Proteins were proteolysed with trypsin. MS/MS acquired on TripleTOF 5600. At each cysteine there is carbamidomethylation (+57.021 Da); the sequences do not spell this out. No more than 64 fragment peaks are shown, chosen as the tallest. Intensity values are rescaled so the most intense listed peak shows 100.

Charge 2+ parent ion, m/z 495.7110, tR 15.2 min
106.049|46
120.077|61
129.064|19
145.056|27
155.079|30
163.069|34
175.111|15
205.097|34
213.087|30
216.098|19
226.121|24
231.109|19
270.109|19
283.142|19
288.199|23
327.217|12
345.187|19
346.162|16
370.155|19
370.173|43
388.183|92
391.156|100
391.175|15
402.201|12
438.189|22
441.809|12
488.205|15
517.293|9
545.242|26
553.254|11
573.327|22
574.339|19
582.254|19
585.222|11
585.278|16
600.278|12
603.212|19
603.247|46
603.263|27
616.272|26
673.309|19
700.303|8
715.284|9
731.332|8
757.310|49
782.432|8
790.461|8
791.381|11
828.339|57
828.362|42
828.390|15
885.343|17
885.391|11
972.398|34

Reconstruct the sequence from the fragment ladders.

The precursor's neutral mass is 989.407 Da, given m/z 495.7110 and charge 2+.

y series (read from the C-terminus; start 19.018, water plus a proton):
y1 106.049: +87.031 = S
y2 163.069: +57.020 = G
y 388.183: +225.114 = maybe P + Q; order not shown
y 715.284: +327.101 = a gap, not read here
From the last y ion up to MH+: 275.13 = maybe F + Q, or K + M(+15.99); order not shown

b-ion ladder, read starting at the N-terminus, from a single proton (1.007):
b2 205.097: +204.090 = maybe F + G; order not shown
b4 391.156: +186.059 = maybe A + D, or E + G; order not shown
b5 488.205: +97.049 = P
b6 603.247: +115.042 = D
b7 700.303: +97.056 = P
b8 757.310: +57.007 = G
b9 828.362: +71.052 = A
b10 885.391: +57.029 = G
From the last b ion to the whole peptide (MH+, less water): 87.01 = S

Given the precursor mass, the b ion at 205.097 and the y ion at 715.284 break bonds that are 71.04 apart: A
Given the precursor mass, the b ion at 391.156 and the y ion at 715.284 break bonds that are 115.02 apart: D

Sequence with mass gaps: {204.090}ADPDPGAGS.

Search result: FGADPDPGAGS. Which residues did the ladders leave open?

Gap 204.090 -> FG (204.090)
Calculated mass 989.409 Da; observed 989.407 Da.

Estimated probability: 99%
Fragment assignments:
391.156  b4
388.183  y5
757.310  b8
106.049  y1
603.247  b6
370.173  y5-H2O
828.362  b9
163.069  y2
205.097  b2
155.079  internal PG
213.087  internal DP
129.064  internal GA
216.098  y3-H2O
270.109  internal DPG
582.254  y7-H2O
488.205  b5
885.391  b10
585.222  b6-H2O
715.284  y8
700.303  b7